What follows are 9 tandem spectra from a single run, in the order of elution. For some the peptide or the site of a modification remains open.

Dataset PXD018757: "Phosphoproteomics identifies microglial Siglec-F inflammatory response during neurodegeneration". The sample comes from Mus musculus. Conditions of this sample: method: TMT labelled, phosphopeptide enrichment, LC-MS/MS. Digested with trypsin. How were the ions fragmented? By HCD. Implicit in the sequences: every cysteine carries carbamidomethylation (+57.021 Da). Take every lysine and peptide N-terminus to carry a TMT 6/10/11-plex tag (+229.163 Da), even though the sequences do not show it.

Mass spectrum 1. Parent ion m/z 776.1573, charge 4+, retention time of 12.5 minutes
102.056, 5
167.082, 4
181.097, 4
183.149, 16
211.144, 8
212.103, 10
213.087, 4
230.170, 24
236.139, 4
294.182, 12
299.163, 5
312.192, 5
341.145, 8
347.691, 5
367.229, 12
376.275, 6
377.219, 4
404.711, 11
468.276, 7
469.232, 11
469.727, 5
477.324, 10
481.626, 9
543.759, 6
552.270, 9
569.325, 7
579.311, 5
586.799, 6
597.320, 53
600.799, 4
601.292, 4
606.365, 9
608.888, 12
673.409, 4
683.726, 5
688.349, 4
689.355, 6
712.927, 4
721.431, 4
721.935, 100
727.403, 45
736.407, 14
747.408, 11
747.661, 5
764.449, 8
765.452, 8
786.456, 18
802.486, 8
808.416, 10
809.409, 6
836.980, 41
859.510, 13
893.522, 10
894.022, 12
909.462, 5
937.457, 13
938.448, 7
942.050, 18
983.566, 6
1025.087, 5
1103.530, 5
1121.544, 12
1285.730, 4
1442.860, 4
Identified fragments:
376.28: y_1+
477.32: y_2+
606.37: y_3+
802.49: y_5+
859.51: y_6+
608.89: y_7++
673.41: y_8++
1442.86: y_9+
721.94: y_9++
481.63: y_9+++
786.46: y_10++
836.98: y_11++
893.52: y_12++
942.05: y_13++
367.23: b_1+
468.28: b_2+
597.32: b_3+
299.16: b_3++
347.69: b_4++
808.42: b_5+
404.71: b_5++
937.46: b_6+
469.23: b_6++
712.93: y_9-H2O++
983.57: y_14-H3PO4++
579.31: b_3-H2O+
1121.54: b_8-H3PO4+
569.33: a_3+
909.46: a_6+
183.15: int PL-CO
211.14: int PL
212.10: int PN
294.18: int PLT-H2O
312.19: int PLT
341.15: int EPN
102.06: immonium E
230.17: cleaved tag
894.02: y_12++ 13C
Proposed peptide: HTEPNETT[+79.9663]PLTEPEKGPVETK
Conf.: 0.90
Close rivals: HTEPNET[+79.9663]TPLTEPEKGPVETK (prob. 0.05)
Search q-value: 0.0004
Protein: Isoform 2 of Neural cell adhesion molecule 1 (Ncam1, P13595-2)
Measured neutral mass: 3100.600 Da

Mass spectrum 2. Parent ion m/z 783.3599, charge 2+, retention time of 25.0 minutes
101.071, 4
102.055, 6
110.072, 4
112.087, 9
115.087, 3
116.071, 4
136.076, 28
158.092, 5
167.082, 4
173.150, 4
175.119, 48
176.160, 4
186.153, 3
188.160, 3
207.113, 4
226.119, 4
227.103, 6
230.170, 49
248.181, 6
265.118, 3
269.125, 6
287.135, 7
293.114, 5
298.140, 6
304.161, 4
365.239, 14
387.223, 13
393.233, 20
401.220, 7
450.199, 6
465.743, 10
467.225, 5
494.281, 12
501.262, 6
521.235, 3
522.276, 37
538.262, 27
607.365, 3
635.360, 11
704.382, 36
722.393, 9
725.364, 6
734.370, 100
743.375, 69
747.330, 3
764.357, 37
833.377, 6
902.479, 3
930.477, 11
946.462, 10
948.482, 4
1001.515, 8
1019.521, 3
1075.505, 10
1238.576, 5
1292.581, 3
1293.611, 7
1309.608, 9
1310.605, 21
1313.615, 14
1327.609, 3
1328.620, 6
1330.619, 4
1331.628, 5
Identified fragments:
175.12: y_1+
304.16: y_2+
467.23: y_3+
538.26: y_4+
764.36: y_6+
393.23: b_1+
522.28: b_2+
635.36: b_3+
158.09: y_1-NH3+
287.14: y_2-NH3+
450.20: y_3-NH3+
521.24: y_4-NH3+
747.33: y_6-NH3+
833.38: y_7-H3PO4+
946.46: y_8-H3PO4+
1075.51: y_9-H3PO4+
704.38: b_4-H3PO4+
930.48: b_6-H3PO4+
1001.52: b_7-H3PO4+
1293.61: b_9-H3PO4+
365.24: a_1+
494.28: a_2+
607.37: a_3+
734.37: parent-H3PO4++
227.10: int PE
265.12: int YE-CO
293.11: int YE
298.14: int PEA
102.06: immonium E
112.09: immonium R-NH3
136.08: immonium Y
230.17: cleaved tag
Proposed peptide: YEIS[+79.9663]PEAYER
Conf.: 0.99
Protein: Tubulin-folding cofactor B (Tbcb, Q9D1E6)
Measured neutral mass: 1564.705 Da

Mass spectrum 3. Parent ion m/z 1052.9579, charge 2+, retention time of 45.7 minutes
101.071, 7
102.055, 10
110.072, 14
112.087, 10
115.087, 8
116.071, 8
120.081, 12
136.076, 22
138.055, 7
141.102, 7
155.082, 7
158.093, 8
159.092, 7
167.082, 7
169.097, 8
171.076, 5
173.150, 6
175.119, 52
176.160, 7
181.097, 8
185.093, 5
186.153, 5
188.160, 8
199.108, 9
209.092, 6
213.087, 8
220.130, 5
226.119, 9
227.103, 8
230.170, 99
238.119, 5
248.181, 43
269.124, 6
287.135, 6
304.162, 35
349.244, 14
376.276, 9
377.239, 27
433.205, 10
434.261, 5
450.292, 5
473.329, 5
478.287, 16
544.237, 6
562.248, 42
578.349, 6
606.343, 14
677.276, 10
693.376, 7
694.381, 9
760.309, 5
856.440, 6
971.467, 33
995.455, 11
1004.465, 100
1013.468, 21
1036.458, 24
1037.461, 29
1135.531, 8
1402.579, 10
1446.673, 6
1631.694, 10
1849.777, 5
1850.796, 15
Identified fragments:
175.12: y_1+
304.16: y_2+
433.21: y_3+
562.25: y_4+
677.28: y_5+
377.24: b_1+
478.29: b_2+
606.34: b_3+
693.38: b_4+
856.44: b_5+
971.47: b_6+
158.09: y_1-NH3+
287.14: y_2-NH3+
544.24: y_4-H2O+
760.31: y_6-H3PO4+
1036.46: y_8-H3PO4+
349.24: a_1+
450.29: a_2+
578.35: a_3+
101.07: immonium Q
102.06: immonium E
112.09: immonium R-NH3
120.08: immonium F
136.08: immonium Y
230.17: cleaved tag
1037.46: y_8-H3PO4+ 13C
Proposed peptide: FTQSYDYLT[+79.9663]DEEER
Conf.: 0.99
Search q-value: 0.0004
Protein: RUN domain-containing protein 3A (Rundc3a, O08576)
Measured neutral mass: 2103.901 Da

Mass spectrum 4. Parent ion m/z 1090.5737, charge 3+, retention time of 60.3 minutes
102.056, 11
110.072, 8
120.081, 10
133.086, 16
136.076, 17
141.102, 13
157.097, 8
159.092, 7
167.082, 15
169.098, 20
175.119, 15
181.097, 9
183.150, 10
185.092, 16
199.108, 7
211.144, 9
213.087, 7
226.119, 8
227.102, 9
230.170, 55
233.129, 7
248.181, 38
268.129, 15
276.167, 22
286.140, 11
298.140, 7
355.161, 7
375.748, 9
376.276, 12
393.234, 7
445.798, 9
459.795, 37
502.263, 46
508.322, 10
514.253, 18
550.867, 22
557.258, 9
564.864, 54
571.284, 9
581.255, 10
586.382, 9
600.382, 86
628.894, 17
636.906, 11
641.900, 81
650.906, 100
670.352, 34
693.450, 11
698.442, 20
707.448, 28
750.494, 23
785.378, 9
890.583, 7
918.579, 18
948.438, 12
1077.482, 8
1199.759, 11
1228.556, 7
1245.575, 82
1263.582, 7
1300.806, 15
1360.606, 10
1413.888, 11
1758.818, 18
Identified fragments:
175.12: y_1+
276.17: y_2+
502.26: y_4+
393.23: b_1+
750.49: b_2+
375.75: b_2++
918.58: b_4+
459.80: b_4++
508.32: b_5++
564.86: b_6++
1199.76: b_7+
600.38: b_7++
1300.81: b_8+
650.91: b_8++
1413.89: b_9+
707.45: b_9++
571.28: y_5-H3PO4+
670.35: y_6-H3PO4+
785.38: y_7-H3PO4+
948.44: y_8-H3PO4+
1077.48: y_9-H3PO4+
1245.58: y_11-H3PO4+
1360.61: y_12-H3PO4+
1758.82: y_16-H3PO4+
641.90: b_8-H2O++
698.44: b_9-H2O++
890.58: a_4+
141.10: int PA-CO
157.10: int PS-CO
167.08: int PS-H2O
169.10: int PA
183.15: int PL-CO
185.09: int PS
199.11: int PE-CO
211.14: int PL
213.09: int DP
227.10: int PE
268.13: int PST-H2O
286.14: int PST
298.14: int PAE
514.25: int PSTLD
102.06: immonium E
136.08: immonium Y
230.17: cleaved tag
Proposed peptide: YKPAPLATLPSTLDPAEYDVS[+79.9663]PETR
Conf.: 0.99
Protein: NADH dehydrogenase [ubiquinone] 1 beta subcomplex subunit 4 (Ndufb4, Q9CQC7)
Measured neutral mass: 3268.699 Da

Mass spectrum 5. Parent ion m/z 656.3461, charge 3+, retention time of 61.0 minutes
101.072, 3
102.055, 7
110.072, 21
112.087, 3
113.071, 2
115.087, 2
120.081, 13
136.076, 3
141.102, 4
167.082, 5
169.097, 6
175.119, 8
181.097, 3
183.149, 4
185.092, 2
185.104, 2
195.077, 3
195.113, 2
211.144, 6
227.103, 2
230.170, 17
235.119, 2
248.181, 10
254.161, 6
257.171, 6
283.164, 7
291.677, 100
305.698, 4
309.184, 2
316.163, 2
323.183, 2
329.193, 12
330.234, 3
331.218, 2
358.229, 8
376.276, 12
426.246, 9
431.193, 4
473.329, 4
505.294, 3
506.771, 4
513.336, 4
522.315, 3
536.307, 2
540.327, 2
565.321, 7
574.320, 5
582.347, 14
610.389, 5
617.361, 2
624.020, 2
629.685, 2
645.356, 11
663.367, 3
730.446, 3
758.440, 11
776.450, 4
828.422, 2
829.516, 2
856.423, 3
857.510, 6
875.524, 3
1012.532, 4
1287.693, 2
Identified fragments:
175.12: y_1+
329.19: y_3+
582.35: y_5+
291.68: y_5++
1012.53: y_9+
506.77: y_9++
358.23: b_1+
505.29: b_2+
856.42: b_5+
565.32: y_5-NH3+
283.16: y_5-NH3++
574.32: b_3-H3PO4+
645.36: b_4-H3PO4+
758.44: b_5-H3PO4+
857.51: b_6-H3PO4+
1287.69: b_10-H3PO4+
330.23: a_1+
828.42: a_5+
141.10: int PA-CO
169.10: int PA
254.16: int PR
316.16: int PAF
431.19: int PAFD
101.07: immonium Q
112.09: immonium R-NH3
120.08: immonium F
230.17: cleaved tag
Proposed peptide: QFS[+79.9663]ALVPAFDPRPGR
Conf.: 0.99
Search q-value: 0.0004
Protein: E3 ubiquitin-protein ligase HECTD1 (Hectd1, Q69ZR2)
Measured neutral mass: 1966.016 Da

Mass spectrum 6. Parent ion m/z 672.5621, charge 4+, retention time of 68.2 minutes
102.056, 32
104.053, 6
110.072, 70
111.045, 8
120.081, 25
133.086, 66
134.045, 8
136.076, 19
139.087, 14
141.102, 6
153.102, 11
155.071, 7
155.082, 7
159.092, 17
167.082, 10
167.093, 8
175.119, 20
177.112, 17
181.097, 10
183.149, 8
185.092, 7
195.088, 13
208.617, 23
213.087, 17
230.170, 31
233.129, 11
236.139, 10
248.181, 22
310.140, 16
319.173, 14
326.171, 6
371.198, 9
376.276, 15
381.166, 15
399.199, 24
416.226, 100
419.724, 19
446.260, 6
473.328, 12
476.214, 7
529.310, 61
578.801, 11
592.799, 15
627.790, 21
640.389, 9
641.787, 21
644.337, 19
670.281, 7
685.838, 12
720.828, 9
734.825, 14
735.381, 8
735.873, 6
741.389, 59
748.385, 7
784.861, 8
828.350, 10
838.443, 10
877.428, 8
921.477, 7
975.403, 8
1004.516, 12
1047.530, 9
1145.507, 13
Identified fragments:
175.12: y_1+
319.17: y_3+
416.23: y_4+
208.62: y_4++
529.31: y_5+
644.34: y_6+
741.39: y_7+
371.20: y_7++
838.44: y_8+
419.72: y_8++
975.40: b_7+
1145.51: b_9+
641.79: b_10++
734.83: b_11++
399.20: y_4-NH3+
921.48: y_9-H3PO4+
446.26: b_2-H3PO4+
670.28: b_4-H2O+
748.39: b_6-H3PO4+
828.35: b_6-H2O+
877.43: b_7-H3PO4+
1047.53: b_9-H3PO4+
592.80: b_10-H3PO4++
685.84: b_11-H3PO4++
155.08: int PG
167.09: int GH-CO
185.09: int PD-CO
195.09: int GH
213.09: int PD
310.14: int PPD
326.17: int PDI
381.17: int GHW
102.06: immonium E
110.07: immonium H
120.08: immonium F
159.09: immonium W
230.17: cleaved tag
Proposed peptide: S[+79.9663]FGSGTELGHWVTT[+79.9663]PPDIPGSR
Conf.: 0.80
Close rivals: SFGS[+79.9663]GTELGHWVTT[+79.9663]PPDIPGSR (prob. 0.10)
Protein: Mitochondrial outer membrane protein SLC25A46 (Slc25a46, Q9CQS4)
Measured neutral mass: 2686.219 Da

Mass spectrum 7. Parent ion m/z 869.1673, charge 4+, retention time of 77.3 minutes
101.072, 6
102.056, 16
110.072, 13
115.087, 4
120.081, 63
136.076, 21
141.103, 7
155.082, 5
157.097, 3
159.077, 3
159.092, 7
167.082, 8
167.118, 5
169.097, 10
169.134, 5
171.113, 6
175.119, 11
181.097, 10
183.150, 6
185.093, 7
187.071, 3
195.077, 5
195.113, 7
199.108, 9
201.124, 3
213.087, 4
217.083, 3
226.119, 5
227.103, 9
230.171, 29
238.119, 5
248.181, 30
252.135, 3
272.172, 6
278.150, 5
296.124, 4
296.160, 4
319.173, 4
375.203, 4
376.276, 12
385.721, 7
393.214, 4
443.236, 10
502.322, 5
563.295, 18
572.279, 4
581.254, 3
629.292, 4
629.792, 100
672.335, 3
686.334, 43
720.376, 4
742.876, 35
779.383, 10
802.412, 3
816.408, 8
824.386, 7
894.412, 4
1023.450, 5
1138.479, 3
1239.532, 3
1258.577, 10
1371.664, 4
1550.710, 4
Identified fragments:
175.12: y_1+
319.17: y_3+
563.30: y_5+
385.72: b_5++
443.24: b_6++
572.28: b_8++
1258.58: b_9+
629.79: b_9++
1371.66: b_10+
686.33: b_10++
742.88: b_11++
816.41: b_12++
779.38: y_7-H3PO4+
894.41: y_8-H3PO4+
1023.45: y_9-H3PO4+
1138.48: y_10-H3PO4+
1239.53: y_11-H3PO4+
1550.71: y_14-H3PO4+
824.39: y_15-H3PO4++
141.10: int PA-CO
159.08: int AD-CO
167.12: int PP-CO
169.10: int PA
171.11: int TP-CO
181.10: int TP-H2O
187.07: int AD
195.11: int PP
199.11: int TP
217.08: int TD
278.15: int PPT-H2O
296.16: int PPT
393.21: int PPPT
102.06: immonium E
120.08: immonium F
230.17: cleaved tag
Proposed peptide: RTPADDEEDILFPPPTLTDEDFS[+79.9663]PFGSR
Conf.: 0.90
Protein: WASH complex subunit 2 (Washc2, Q6PGL7)
Measured neutral mass: 3472.640 Da

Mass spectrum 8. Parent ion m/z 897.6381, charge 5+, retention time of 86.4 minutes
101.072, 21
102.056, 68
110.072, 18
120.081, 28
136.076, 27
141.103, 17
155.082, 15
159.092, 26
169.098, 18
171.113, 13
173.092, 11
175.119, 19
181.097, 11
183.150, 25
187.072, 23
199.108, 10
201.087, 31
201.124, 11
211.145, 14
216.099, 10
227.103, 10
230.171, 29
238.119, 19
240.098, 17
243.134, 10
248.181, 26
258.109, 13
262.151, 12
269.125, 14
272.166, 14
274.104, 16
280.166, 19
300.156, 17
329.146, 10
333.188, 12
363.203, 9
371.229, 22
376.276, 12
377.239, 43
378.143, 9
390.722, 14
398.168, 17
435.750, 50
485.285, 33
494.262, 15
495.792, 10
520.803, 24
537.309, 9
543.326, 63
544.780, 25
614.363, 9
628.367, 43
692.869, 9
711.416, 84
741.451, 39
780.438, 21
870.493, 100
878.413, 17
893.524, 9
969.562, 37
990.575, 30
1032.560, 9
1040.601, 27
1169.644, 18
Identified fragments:
175.12: y_1+
262.15: y_2+
333.19: y_3+
543.33: y_5+
272.17: y_5++
614.36: y_6+
711.42: y_7+
878.41: y_8+
544.78: y_10++
377.24: b_1+
628.37: b_4+
741.45: b_5+
870.49: b_6+
969.56: b_7+
1040.60: b_8+
1169.64: b_9+
780.44: y_8-H3PO4+
390.72: y_8-H3PO4++
893.52: y_9-H3PO4+
990.58: y_10-H3PO4+
495.79: y_10-H3PO4++
141.10: int PA-CO
155.08: int PG
169.10: int PA
171.11: int GL
173.09: int AE-CO
183.15: int PL-CO
187.07: int GE
199.11: int EP-CO
201.09: int AE
201.12: int SL
211.15: int PL
216.10: int QS
227.10: int EP
240.10: int EQ-H2O
243.13: int LE
258.11: int EQ
269.13: int PGN
274.10: int SGE
300.16: int GLE
329.15: int AEQ
378.14: int PLS[+79.9663]
398.17: int PGNE
494.26: int PPGLE
101.07: immonium Q
102.06: immonium E
110.07: immonium H
120.08: immonium F
159.09: immonium W
230.17: cleaved tag
Proposed peptide: FPPGLEVAEQSSGELGPGNEPAAHSLWDLT[+79.9663]PLS[+79.9663]PAPLASR
Conf.: 0.55
Close rivals: FPPGLEVAEQSSGELGPGNEPAAHS[+79.9663]LWDLTPLS[+79.9663]PAPLASR (prob. 0.15); FPPGLEVAEQSS[+79.9663]GELGPGNEPAAHSLWDLTPLS[+79.9663]PAPLASR (prob. 0.10)
Protein: Microtubule-associated protein 1A (Map1a, Q9QYR6)
Measured neutral mass: 4483.154 Da

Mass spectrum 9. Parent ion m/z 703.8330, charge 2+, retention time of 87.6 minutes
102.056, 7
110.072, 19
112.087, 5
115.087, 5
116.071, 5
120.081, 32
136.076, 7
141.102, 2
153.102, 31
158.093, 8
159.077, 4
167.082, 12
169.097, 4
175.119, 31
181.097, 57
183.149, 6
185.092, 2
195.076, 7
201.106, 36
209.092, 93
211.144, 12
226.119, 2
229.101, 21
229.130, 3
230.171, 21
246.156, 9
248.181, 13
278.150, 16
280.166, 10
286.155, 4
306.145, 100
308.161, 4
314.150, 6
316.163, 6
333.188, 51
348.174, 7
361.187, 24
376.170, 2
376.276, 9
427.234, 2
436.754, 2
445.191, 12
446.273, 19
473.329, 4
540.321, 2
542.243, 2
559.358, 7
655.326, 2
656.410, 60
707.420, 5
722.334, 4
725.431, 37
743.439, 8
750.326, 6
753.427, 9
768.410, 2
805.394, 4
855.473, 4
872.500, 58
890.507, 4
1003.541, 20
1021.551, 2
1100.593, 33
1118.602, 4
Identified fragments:
175.12: y_1+
656.41: b_4+
158.09: y_1-NH3+
725.43: b_5-H3PO4+
805.39: b_5-H2O+
102.06: immonium E
112.09: immonium R-NH3
230.17: cleaved tag
Proposed peptide: AEILS[+79.9663]LES[+79.9663]R
Conf.: 0.90
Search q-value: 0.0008
Protein: RING finger protein 214 (Rnf214, Q8BFU3)
Measured neutral mass: 1405.651 Da